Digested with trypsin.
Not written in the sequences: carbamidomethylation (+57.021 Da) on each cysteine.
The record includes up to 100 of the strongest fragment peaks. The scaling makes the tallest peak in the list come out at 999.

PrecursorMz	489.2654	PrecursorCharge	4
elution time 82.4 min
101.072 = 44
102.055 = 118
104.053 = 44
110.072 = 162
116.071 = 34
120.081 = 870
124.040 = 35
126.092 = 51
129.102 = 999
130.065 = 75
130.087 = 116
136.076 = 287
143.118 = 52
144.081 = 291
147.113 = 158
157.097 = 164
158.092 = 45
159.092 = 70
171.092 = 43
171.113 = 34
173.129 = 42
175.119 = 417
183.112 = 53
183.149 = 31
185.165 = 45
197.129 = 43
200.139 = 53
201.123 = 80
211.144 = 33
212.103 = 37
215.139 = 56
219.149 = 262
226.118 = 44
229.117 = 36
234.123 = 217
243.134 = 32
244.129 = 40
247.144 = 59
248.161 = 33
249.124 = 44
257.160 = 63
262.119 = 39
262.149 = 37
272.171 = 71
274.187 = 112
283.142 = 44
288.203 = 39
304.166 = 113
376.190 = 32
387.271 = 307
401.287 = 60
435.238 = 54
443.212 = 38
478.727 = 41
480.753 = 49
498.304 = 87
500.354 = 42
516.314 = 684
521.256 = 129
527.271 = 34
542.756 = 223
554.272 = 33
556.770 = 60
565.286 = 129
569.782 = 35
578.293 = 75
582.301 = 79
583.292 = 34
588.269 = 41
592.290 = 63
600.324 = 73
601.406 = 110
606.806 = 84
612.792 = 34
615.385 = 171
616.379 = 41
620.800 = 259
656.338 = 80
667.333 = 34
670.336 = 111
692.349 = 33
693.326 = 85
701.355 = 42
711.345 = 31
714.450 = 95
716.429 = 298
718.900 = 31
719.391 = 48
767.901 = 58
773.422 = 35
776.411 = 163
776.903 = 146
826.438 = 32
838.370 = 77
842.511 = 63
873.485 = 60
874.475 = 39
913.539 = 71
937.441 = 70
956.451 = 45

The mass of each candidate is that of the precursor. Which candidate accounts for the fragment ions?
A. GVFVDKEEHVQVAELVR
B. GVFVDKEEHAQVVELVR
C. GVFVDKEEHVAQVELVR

B, which is GVFVDKEEHAQVVELVR. Series b and y, matched ions: 10 for A, 16 for B and 12 for C.

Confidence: confident
Annotation: 101.072 imm(Q), 102.055 imm(E), 110.072 imm(H), 120.081 imm(F), 129.102 a2, 157.097 b2, 158.092 y1-NH3, 175.119 y1, 201.123 internal-VE-CO, 215.139 internal-EL-CO, 219.149 internal-VF-CO, 229.117 internal-VE, 243.134 internal-EL, 244.129 internal-DK, 247.144 internal-VF, 257.160 y2-NH3, 274.187 y2, 304.166 b3, 387.271 y3, 498.304 y4-H2O, 516.314 y4, 521.256 b9²⁺, 556.770 b10²⁺, 615.385 y5, 620.800 b11²⁺, 670.336 b12²⁺, 714.450 y6, 718.900 y12²⁺, 767.901 y13-NH3²⁺, 776.411 y13²⁺, 842.511 y7, 913.539 y8